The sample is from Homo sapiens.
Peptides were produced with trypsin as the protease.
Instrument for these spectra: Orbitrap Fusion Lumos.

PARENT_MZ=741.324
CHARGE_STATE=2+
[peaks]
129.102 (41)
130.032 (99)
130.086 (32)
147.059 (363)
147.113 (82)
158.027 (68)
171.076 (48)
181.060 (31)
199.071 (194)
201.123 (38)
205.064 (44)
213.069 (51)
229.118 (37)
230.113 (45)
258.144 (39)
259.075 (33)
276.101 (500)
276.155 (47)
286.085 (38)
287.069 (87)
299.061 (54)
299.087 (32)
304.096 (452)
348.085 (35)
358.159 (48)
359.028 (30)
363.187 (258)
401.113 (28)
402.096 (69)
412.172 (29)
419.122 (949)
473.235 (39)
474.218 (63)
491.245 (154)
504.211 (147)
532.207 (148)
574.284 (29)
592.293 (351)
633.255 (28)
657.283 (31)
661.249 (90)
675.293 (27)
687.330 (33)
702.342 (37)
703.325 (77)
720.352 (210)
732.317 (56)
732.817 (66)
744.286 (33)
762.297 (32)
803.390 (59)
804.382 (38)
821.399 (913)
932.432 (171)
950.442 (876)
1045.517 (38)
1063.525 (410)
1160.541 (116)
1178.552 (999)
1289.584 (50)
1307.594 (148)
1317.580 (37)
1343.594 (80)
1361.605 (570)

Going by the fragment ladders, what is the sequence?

Precursor m/z = 741.324, charge = 2+, neutral mass = 1480.633 Da.

Here is the y series, read from the C-terminus and starting from water plus a proton (19.018):
y1 147.113: +128.095 = K
y2 276.155: +129.042 = E
y3 363.187: +87.032 = S
y4 491.245: +128.058 = Q
y5 592.293: +101.048 = T
y6 720.352: +128.059 = Q
y7 821.399: +101.047 = T
y8 950.442: +129.043 = E
y9 1063.525: +113.083 = L/I
y10 1178.552: +115.027 = D
y11 1307.594: +129.042 = E
How far from the last y ion to MH+? 174.05 = a mass that would fit S + S

The b series goes from the N-terminus, and its starting value is a proton (1.007):
b 304.096: +303.089 = an unresolved gap
b 419.122: +115.026 = D
b 532.207: +113.085 = L/I
b 661.249: +129.042 = E
b 762.297: +101.048 = T

So far the sequence reads [gap 174.05]EDLETQTQSEK, with masses in place of the unread parts. I and L are not distinguished.

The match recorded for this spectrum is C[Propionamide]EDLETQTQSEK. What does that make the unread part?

174.05: C[Propionamide], 174.046 by calculation
The whole peptide comes to 1480.635 Da, against 1480.633 measured.

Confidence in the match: highly likely, 90%
Matched peaks: [(147.11, "y1 +K"), (276.16, "y2 +E"), (363.19, "y3 +S"), (491.25, "y4 +Q"), (592.29, "y5 +T"), (720.35, "y6 +Q"), (821.40, "y7 +T"), (950.44, "y8 +E"), (1063.53, "y9 +L"), (1178.55, "y10 +D"), (1307.59, "y11 +E"), (304.10, "b2 +C[Propionamide]E"), (419.12, "b3 +D"), (532.21, "b4 +L"), (661.25, "b5 +E"), (762.30, "b6 +T"), (129.10, "y1-H2O"), (130.09, "y1-NH3"), (258.14, "y2-H2O"), (473.24, "y4-H2O"), (474.22, "y4-NH3"), (574.28, "y5-H2O"), (702.34, "y6-H2O"), (703.33, "y6-NH3"), (803.39, "y7-H2O"), (932.43, "y8-H2O"), (1045.52, "y9-H2O"), (1160.54, "y10-H2O"), (1289.58, "y11-H2O"), (286.09, "b2-H2O"), (401.11, "b3-H2O"), (744.29, "b6-H2O"), (147.06, "a1"), (276.10, "a2"), (504.21, "a4"), (633.26, "a5"), (732.32, "precursor-H2O++"), (732.82, "precursor-NH3++"), (201.12, "internal-DL-CO"), (229.12, "internal-DL"), (230.11, "internal-TQ"), (358.16, "internal-EDL")]